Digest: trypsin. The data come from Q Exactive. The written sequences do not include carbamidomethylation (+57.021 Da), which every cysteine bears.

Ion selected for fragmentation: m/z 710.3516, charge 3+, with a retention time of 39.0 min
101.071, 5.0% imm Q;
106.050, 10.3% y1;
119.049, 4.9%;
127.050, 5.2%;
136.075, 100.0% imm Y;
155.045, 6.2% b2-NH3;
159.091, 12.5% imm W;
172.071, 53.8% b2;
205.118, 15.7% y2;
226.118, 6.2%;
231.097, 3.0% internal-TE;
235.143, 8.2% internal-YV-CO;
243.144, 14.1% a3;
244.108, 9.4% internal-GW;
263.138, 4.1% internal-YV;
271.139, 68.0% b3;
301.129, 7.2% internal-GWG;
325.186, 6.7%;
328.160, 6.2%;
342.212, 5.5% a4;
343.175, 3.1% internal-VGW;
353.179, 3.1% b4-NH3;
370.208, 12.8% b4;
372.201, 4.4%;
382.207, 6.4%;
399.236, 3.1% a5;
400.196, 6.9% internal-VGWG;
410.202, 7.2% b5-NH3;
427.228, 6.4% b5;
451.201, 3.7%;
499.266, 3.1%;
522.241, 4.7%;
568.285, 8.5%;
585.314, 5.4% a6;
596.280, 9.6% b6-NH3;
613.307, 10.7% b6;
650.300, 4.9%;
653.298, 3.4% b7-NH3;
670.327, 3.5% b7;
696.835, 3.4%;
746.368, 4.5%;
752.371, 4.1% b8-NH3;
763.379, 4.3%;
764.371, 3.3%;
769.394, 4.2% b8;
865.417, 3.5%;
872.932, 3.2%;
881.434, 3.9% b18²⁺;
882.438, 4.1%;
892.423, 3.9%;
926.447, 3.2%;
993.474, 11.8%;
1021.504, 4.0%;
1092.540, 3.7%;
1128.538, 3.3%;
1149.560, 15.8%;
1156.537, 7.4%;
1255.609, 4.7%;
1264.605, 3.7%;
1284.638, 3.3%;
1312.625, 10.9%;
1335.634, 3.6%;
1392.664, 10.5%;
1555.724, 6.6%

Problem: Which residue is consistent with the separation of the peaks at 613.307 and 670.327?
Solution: The interval measures 57.020 and matches glycine (G), residue mass 57.021.

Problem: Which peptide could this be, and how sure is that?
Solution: GNVVGWGVTEIQAHGGAQYVS 0.99

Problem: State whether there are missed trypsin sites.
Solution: Missed sites: 0.